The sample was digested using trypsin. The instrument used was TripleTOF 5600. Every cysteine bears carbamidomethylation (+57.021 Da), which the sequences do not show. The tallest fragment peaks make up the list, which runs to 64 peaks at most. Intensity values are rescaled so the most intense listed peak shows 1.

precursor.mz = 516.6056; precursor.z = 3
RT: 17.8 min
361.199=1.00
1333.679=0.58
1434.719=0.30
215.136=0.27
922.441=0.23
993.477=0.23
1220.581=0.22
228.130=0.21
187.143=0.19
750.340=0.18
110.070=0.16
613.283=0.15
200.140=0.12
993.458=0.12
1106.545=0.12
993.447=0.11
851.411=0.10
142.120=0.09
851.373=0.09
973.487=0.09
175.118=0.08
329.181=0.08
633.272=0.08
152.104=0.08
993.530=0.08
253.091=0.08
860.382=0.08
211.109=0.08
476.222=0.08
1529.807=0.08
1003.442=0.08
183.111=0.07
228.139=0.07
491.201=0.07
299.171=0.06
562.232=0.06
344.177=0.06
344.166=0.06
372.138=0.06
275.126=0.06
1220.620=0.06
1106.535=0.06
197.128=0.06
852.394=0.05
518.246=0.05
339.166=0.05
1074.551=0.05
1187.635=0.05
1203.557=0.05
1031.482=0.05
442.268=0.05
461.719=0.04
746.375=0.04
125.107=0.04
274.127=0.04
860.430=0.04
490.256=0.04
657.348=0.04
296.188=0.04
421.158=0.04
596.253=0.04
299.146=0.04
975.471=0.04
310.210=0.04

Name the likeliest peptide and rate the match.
{"LTLNIAATHHDWR": "99%"}

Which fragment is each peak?
175.118 -> y1, 361.199 -> y2, 476.222 -> y3, 613.283 -> y4, 750.340 -> y5, 922.441 -> y7, 461.719 -> y7^2+, 993.458 -> y8, 1106.545 -> y9, 1220.581 -> y10, 1333.679 -> y11, 1434.719 -> y12, 215.136 -> b2, 442.268 -> b4, 1187.635 -> b11, 344.177 -> y2-17, 596.253 -> y4-17, 975.471 -> y8-18, 1203.557 -> y10-17, 197.128 -> b2-18, 310.210 -> b3-18, 187.143 -> a2, 253.091 -> int. HD, 275.126 -> int. HH, 299.171 -> int. NIA, 329.181 -> int. TLN, 491.201 -> int. THHD, 110.070 -> immonium H

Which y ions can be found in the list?
y1, y2, y3, y4, y5, y7, y8, y9, y10, y11 and y12.

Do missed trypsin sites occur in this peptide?
No missed sites.